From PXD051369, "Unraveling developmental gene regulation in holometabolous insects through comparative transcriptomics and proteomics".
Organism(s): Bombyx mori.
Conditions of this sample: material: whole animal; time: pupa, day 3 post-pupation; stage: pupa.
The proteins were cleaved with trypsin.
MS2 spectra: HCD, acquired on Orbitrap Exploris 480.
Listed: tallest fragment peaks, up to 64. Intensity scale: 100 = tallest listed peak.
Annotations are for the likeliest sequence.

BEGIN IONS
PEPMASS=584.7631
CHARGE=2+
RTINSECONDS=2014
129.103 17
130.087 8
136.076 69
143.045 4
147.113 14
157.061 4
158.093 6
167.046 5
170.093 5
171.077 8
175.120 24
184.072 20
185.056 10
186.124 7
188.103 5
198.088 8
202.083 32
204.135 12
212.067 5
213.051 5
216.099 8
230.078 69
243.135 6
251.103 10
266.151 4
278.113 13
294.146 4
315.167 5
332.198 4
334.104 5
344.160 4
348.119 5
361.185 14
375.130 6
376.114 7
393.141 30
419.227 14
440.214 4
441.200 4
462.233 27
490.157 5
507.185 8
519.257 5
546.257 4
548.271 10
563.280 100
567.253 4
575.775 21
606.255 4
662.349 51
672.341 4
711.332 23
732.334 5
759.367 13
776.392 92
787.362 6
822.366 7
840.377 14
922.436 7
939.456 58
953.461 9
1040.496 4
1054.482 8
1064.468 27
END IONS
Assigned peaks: 136.076 Imm-Y, 158.093 y1-NH3, 175.120 y1, 202.083 a2, 212.067 b2-H2O, 213.051 b2-NH3, 230.078 b2, 278.113 internal YN, 315.167 internal NVT, 344.160 y3-NH3, 361.185 y3, 375.130 b3-H2O, 376.114 b3-NH3, 393.141 b3, 462.233 y4, 490.157 b4-NH3, 507.185 b4, 546.257 y5-NH3, 563.280 y5, 606.255 b5, 662.349 y6, 759.367 y7-NH3, 776.392 y7, 922.436 y8-NH3, 939.456 y8, 1054.482 y9
Leading candidate: NDYNVTTGER
Chance of being right: 90%
Lower-ranked matches: nothing close
Modifications: none
Monoisotopic mass: 1167.5156 Da
Precursor error: -3.4 ppm
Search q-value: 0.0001
Neutral mass: 1167.512 Da
Order taken from the database: G8-E9
Likely also present: QSLEYESQGK, charge 2, m/z 584.78; its peaks: 147.113 y1, 204.135 y2, 216.099 b2, 419.227 y4, 548.271 y5, 711.332 y6, 840.377 y7, 953.461 y8, 1040.496 y9